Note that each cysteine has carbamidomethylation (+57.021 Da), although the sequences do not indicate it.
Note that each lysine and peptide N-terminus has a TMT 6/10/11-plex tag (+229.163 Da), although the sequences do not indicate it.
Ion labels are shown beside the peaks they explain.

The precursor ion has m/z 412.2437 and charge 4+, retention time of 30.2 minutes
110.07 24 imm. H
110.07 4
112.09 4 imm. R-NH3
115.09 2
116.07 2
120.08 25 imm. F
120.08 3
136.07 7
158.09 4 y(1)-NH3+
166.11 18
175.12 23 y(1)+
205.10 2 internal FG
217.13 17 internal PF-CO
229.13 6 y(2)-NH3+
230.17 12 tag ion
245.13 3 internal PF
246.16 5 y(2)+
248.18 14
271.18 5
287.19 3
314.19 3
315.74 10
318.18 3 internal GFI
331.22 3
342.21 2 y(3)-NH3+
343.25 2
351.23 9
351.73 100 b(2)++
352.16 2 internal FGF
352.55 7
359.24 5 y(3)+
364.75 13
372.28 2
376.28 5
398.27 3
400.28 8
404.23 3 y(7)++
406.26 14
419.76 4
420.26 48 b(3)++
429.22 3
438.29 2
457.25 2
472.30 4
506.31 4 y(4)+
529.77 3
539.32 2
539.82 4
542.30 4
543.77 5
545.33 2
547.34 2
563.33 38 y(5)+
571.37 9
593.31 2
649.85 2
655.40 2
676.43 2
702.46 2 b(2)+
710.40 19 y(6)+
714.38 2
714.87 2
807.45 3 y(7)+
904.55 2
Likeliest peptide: KDHPFGFIAR
ID confidence: 99%
Chemical formula: C72[13C]8H122N18[15N]2O17; Precursor mass error: -3.0 ppm; Share of listed intensity explained: 64%; Cleavages seen: 8 of 9; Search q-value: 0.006; From protein: SUMO-conjugating enzyme (UBC9, G9BMP2); Measured neutral mass: 1644.946 Da; Residues whose order the peaks leave open: K1-D2

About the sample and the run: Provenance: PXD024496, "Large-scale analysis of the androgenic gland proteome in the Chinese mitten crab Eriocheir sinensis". Organism(s): Eriocheir sinensis. Proteome profiling of the androgenic gland of the Chinese mitten crab, part of a genome project that combined multiple omics to study sexual development. Androgenic gland samples from three crabs were analysed with no experimental groups. Peptides were generated by digestion with trypsin. Instrument and fragmentation method: Q Exactive HF, HCD.